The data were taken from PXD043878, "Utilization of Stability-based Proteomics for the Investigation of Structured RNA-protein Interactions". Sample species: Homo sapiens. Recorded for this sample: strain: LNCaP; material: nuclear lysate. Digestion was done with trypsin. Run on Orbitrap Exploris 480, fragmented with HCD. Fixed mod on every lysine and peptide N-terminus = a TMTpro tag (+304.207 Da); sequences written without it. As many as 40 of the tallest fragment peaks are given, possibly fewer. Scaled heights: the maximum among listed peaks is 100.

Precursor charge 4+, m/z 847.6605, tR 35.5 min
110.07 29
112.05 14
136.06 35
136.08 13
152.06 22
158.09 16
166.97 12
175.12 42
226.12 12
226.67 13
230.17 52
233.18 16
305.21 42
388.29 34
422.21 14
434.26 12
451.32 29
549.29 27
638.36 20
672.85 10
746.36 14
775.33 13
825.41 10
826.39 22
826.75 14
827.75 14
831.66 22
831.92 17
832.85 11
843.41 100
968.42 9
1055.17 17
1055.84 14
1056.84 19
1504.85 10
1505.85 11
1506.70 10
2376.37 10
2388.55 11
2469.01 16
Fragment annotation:
175.12 → y1
746.36 → y6
843.41 → y7
422.21 → y7++
638.36 → y8++
434.26 → b1
549.29 → b2
158.09 → y1-NH3
825.41 → y7-H2O
826.39 → y7-NH3
831.66 → parent-CH4SO++++
305.21 → intact tag
831.92 → parent-CH4SO++++ isotope
Proposed peptide: EDSM[Oxidation]EDRGEEDDSLAIKPPQQMSR
Assignment confidence: 90%
Theoretical neutral mass: 3386.6215 Da | Error: -2.6 ppm | Share of listed intensity explained: 43% | Cleavages seen: 6 of 23 | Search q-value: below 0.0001 | Observed mass: 3386.613 Da | Order not shown by the fragments: S3-I16, P19-S23